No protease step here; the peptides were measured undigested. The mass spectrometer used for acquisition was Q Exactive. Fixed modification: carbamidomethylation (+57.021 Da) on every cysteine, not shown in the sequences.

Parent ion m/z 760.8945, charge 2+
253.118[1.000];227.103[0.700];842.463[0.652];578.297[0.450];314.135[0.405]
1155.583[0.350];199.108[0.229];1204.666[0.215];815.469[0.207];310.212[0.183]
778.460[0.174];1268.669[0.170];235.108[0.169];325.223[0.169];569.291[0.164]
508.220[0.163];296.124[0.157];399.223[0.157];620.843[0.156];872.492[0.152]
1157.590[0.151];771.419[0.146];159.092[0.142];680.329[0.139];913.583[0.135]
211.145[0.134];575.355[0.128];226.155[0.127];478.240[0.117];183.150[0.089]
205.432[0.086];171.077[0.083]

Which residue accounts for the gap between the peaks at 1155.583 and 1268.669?
The observed gap, 113.086, agrees with the residue mass of leucine or isoleucine (L/I), 113.084.

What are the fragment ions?
159.092 = immonium W | 183.150 = a2 | 199.108 = internal-PE-CO | 211.145 = b2 | 227.103 = internal-PE | 235.108 = y2-H2O | 253.118 = y2 | 296.124 = internal-PES-H2O | 310.212 = b3 | 314.135 = internal-PES | 325.223 = internal-PVK | 569.291 = b10-H2O++ | 578.297 = b10++ | 771.419 = b6 | 778.460 = b7-CH4SO | 842.463 = b7 | 1155.583 = b10 | 1204.666 = b11-CH4SO | 1268.669 = b11

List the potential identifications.
- LPVKWM[Oxidation]APESIFS (prob. 0.98)